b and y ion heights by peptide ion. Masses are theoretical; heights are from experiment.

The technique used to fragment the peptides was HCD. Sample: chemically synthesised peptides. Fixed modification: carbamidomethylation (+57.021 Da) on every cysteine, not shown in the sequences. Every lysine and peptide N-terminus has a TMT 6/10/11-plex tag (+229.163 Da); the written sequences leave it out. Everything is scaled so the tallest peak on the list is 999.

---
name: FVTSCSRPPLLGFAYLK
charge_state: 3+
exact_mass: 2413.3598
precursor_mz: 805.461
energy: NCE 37
Mz: [376.276, 377.239, 476.307, 489.360, 534.279, 577.355, 652.423, 664.387, 674.416, 723.460, 772.926, 824.417, 846.461, 870.529, 881.979, 911.449, 927.550, 963.511, 1019.571, 1040.634, 1067.551, 1153.718, 1250.771, 1347.824]
RelativeIntensity: [999, 809, 450, 569, 130, 290, 340, 210, 130, 250, 50, 130, 60, 80, 70, 160, 310, 40, 30, 120, 50, 40, 70, 160]
ion: ["y1+", "b1+", "b2+", "y2+", "b7++", "b3+", "y3+", "b4+", "y10++", "y4+", "b12++", "b5+", "b13++", "y5+", "b14++", "b6+", "y6+", "b15++", "y16++", "y7+", "b7+", "y8+", "y9+", "y10+"]

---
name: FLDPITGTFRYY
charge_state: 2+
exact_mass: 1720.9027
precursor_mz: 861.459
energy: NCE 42
Mz: [182.081, 345.145, 377.239, 490.323, 501.246, 605.350, 648.314, 689.390, 702.402, 749.362, 806.383, 815.486, 907.431, 916.534, 973.556, 1020.515, 1117.568, 1232.595, 1345.679]
RelativeIntensity: [10, 30, 390, 150, 30, 849, 50, 20, 120, 10, 70, 90, 60, 20, 30, 20, 999, 20, 10]
ion: ["y1+", "y2+", "b1+", "b2+", "y3+", "b3+", "y4+", "b10++", "b4+", "y5+", "y6+", "b5+", "y7+", "b6+", "b7+", "y8+", "y9+", "y10+", "y11+"]

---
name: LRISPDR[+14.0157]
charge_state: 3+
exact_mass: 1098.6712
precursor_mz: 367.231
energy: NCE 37
Mz: [189.135, 201.111, 250.181, 304.162, 343.254, 350.239, 379.219, 401.214, 456.279, 488.246, 499.355, 601.330, 757.432]
RelativeIntensity: [999, 140, 250, 120, 290, 70, 40, 599, 110, 420, 30, 200, 40]
ion: ["y1+", "y3++", "b2++", "y2+", "b1+", "b4++", "y6++", "y3+", "b6++", "y4+", "b2+", "y5+", "y6+"]

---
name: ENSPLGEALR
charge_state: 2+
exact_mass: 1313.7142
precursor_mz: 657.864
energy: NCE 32
Mz: [175.119, 288.203, 359.213, 359.240, 473.256, 478.762, 488.283, 545.304, 560.288, 755.441, 770.425, 827.446, 842.473, 956.516, 1027.526, 1140.610]
RelativeIntensity: [919, 60, 180, 430, 270, 150, 20, 100, 559, 400, 370, 280, 200, 999, 539, 320]
ion: ["y1+", "y2+", "b1+", "y3+", "b2+", "y9++", "y4+", "y5+", "b3+", "y7+", "b5+", "b6+", "y8+", "y9+", "b8+", "b9+"]

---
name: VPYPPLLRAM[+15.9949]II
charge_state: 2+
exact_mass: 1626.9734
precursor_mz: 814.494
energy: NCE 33
Mz: [329.239, 426.291, 520.320, 583.368, 589.355, 692.405, 748.947, 896.544, 942.581, 1039.633, 1236.767, 1299.749]
RelativeIntensity: [999, 20, 100, 20, 100, 10, 10, 10, 20, 50, 130, 260]
ion: ["b1+", "b2+", "y9++", "b8++", "b3+", "b10++", "b11++", "b6+", "y8+", "y9+", "b9+", "y11+"]

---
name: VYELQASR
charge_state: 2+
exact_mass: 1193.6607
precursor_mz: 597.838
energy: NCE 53
Mz: [175.119, 262.151, 329.239, 333.188, 461.247, 492.302, 574.331, 621.345, 703.373, 734.429, 862.487, 866.437]
RelativeIntensity: [789, 140, 979, 140, 70, 689, 130, 999, 40, 110, 20, 30]
ion: ["y1+", "y2+", "b1+", "y3+", "y4+", "b2+", "y5+", "b3+", "y6+", "b4+", "b5+", "y7+"]

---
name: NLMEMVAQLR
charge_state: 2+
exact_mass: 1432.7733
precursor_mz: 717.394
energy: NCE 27
Mz: [175.119, 288.203, 344.213, 416.262, 457.297, 487.299, 588.338, 846.450, 848.421, 947.489, 977.491, 1018.526, 1090.575, 1146.585, 1259.669]
RelativeIntensity: [999, 140, 889, 170, 769, 240, 480, 390, 350, 519, 639, 350, 280, 340, 250]
ion: ["y1+", "y2+", "b1+", "y3+", "b2+", "y4+", "b3+", "y7+", "b5+", "b6+", "y8+", "b7+", "y9+", "b8+", "b9+"]

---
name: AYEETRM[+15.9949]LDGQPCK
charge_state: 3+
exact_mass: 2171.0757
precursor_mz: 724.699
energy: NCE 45
Mz: [301.207, 317.183, 376.276, 464.271, 490.256, 536.306, 593.313, 633.359, 675.347, 722.356, 725.871, 761.418, 818.439, 823.404, 933.466, 979.505, 1193.586, 1796.814]
RelativeIntensity: [639, 70, 609, 400, 120, 330, 639, 999, 20, 559, 20, 20, 240, 260, 70, 30, 20, 40]
ion: ["b1+", "y3++", "y1+", "b2+", "b6++", "y2+", "b3+", "y3+", "y9++", "b4+", "y10++", "y4+", "y5+", "b5+", "y6+", "b6+", "y8+", "b13+"]